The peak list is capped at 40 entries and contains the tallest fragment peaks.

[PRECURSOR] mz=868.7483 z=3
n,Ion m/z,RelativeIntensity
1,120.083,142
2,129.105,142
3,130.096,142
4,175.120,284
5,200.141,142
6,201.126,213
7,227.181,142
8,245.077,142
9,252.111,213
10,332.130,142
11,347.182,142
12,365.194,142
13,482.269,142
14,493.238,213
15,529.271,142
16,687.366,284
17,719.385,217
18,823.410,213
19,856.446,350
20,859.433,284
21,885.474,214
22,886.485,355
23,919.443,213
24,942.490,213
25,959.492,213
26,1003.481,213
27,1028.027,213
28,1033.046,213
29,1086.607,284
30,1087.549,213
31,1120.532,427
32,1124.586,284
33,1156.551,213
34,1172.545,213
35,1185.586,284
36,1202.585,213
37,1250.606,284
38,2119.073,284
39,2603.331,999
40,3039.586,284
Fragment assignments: 175.120: y1 +R, 859.433: y7, 1087.549: y9 +DL, 1250.606: y10 +Y, 1120.532: y19 2+, 252.111: b2 +HN, 365.194: b3 +L, 919.443: b9, 347.182: b3-H2O, 120.083: imm(F)
Top candidate: HNLPGGIDDC(cam)KFYDLADFLTHR (90%)
PTMs: carbamidomethylation on C10
Formula: C116H170N32O35S
Error: +0.1 ppm
Matched intensity: 24%
Bond coverage: 7 of 21
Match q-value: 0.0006

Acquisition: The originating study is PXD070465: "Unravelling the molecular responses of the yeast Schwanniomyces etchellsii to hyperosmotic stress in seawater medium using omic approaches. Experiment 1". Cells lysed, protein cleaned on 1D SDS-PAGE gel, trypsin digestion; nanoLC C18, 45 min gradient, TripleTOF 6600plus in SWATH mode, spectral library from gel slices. Sample details: organism: Schwanniomyces etchellsii; strain: CECT 11406; material: yeast cells. Enzyme: trypsin. Run on TripleTOF 6600+.